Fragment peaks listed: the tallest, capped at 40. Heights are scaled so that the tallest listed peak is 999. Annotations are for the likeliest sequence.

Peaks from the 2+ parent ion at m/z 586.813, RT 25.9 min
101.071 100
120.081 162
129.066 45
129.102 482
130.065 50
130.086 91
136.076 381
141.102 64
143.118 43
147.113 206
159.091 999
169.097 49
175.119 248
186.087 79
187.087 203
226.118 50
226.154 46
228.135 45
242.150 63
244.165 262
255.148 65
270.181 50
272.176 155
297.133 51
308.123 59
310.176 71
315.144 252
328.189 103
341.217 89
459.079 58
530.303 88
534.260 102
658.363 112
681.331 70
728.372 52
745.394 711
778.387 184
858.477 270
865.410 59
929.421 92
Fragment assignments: 175.119 is y1 +R; 530.303 is y4 +QQV; 658.363 is y5 +Q; 745.394 is y6 +S; 858.477 is y7 +I; 129.066 is b2 +GA; 315.144 is b3 +W; 728.372 is y6-NH3; 297.133 is b3-H2O; 101.071 is a2; 228.135 is internal QV; 159.091 is immonium W
Peptide call: GAWISQQQVR [very high, 99%]
Modified residues: none; Elemental formula: C51H81N17O15; Cleavages seen: 6 of 9; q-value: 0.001; Neutral mass: 1171.611 Da; Order taken from the database: G1-A2, Q7-V9

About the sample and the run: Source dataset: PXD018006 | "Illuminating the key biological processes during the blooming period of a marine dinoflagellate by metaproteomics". The biological source of the sample is Prorocentrum donghaiense. Sample conditions: material: cells (field phytoplankton); setting: coastal sea, dinoflagellate bloom area; extract: tryptic peptides, high-pH reversed-phase fraction. Protein digestion was performed with trypsin. Mass spectrometer: Q Exactive HF. Fragmentation method: HCD.